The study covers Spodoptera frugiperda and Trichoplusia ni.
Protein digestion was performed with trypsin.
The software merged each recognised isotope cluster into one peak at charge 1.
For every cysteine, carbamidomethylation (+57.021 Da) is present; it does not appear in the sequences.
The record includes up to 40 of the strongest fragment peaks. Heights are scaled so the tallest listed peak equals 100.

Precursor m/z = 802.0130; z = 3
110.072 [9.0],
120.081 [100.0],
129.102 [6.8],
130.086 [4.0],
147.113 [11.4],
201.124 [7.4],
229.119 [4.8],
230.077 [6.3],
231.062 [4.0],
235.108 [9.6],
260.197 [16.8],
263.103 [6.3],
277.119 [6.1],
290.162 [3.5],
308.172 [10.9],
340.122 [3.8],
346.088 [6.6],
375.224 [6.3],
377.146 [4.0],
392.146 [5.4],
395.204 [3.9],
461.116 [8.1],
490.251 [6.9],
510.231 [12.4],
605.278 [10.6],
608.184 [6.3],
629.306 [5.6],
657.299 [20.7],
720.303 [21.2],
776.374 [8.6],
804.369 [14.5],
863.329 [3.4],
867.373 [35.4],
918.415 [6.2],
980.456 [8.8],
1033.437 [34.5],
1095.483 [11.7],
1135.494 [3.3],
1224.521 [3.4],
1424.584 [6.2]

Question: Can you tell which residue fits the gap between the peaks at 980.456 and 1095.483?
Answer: For a gap of 115.027, the match is aspartate (D), with residue mass 115.027.

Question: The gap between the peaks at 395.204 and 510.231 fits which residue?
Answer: The residue matching the gap of 115.027 is aspartate (D), residue mass 115.027.

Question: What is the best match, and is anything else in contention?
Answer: AVHSDFFNDFEDLFDDDDLK
Est. probability: 99%

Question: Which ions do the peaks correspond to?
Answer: immonium H at 110.072, immonium F at 120.081, y1-H2O at 129.102, y1-NH3 at 130.086, y1 at 147.113, internal DL-CO at 201.124, internal DL at 229.119, internal ND at 230.077, internal DD at 231.062, internal DF-CO at 235.108, y2 at 260.197, internal DF at 263.103, internal FE at 277.119, b3-H2O at 290.162, b3 at 308.172, internal DDD at 346.088, y3 at 375.224, internal FND at 377.146, internal DFE at 392.146, b4 at 395.204, internal DDDD at 461.116, y4 at 490.251, b5 at 510.231, y5 at 605.278, a6 at 629.306, b6 at 657.299, y6 at 720.303, a7 at 776.374, b7 at 804.369, y7 at 867.373, b8 at 918.415, y8 at 980.456, b9 at 1033.437, y9 at 1095.483, y10 at 1224.521, b12 at 1424.584